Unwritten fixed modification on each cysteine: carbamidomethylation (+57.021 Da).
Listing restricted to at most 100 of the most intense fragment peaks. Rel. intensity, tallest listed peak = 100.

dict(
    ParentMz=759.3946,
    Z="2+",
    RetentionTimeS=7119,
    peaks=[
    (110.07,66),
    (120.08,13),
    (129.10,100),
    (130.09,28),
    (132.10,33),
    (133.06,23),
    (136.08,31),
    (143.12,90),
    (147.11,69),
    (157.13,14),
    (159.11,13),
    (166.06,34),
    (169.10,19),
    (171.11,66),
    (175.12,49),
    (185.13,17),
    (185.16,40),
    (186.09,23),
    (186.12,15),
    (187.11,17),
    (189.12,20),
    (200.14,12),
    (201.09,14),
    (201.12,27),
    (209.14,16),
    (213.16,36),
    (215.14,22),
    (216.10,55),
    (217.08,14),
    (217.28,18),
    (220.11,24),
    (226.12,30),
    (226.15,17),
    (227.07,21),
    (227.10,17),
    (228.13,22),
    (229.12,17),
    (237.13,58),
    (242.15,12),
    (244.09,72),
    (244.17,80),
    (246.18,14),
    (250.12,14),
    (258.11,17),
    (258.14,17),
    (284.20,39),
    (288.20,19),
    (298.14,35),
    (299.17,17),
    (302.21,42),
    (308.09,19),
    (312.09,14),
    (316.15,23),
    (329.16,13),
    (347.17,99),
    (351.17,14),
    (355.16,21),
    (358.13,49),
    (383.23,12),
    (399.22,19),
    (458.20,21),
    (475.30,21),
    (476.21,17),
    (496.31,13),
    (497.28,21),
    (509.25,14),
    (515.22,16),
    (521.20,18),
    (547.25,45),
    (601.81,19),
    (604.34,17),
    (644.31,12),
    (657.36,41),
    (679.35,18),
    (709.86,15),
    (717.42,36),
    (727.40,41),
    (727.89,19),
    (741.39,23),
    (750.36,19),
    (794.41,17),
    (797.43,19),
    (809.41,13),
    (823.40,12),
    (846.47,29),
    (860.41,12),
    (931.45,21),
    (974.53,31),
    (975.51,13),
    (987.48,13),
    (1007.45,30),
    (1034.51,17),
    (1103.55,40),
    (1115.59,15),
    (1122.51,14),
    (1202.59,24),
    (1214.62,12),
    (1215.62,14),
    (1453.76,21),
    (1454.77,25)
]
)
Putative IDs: {"VSEVEQELETARK": "probable, 90%"}
Elemental formula: C63H108N18O25; Calculated mass: 1516.7733 Da; Precursor mass error: +0.9 ppm; Matched intensity: 18%; Bond coverage: 10 of 12; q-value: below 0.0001; Observed mass: 1516.775 Da
Fragment assignments: [(147.11, "y1 +K"), (475.30, "y4 +TAR"), (604.34, "y5 +E"), (717.42, "y6 +L"), (846.47, "y7 +E"), (974.53, "y8 +Q"), (1103.55, "y9 +E"), (709.86, "y12^2 +SEV"), (187.11, "b2 +VS"), (316.15, "b3 +E"), (129.10, "y1-18"), (130.09, "y1-17"), (169.10, "b2-18"), (298.14, "b3-18"), (159.11, "a2")]

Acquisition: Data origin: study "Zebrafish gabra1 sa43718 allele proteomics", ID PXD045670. Organism: Danio rerio. The sample: material: whole brain homogenate. Protein cleavage by trypsin. The mass spectrometer was Q Exactive.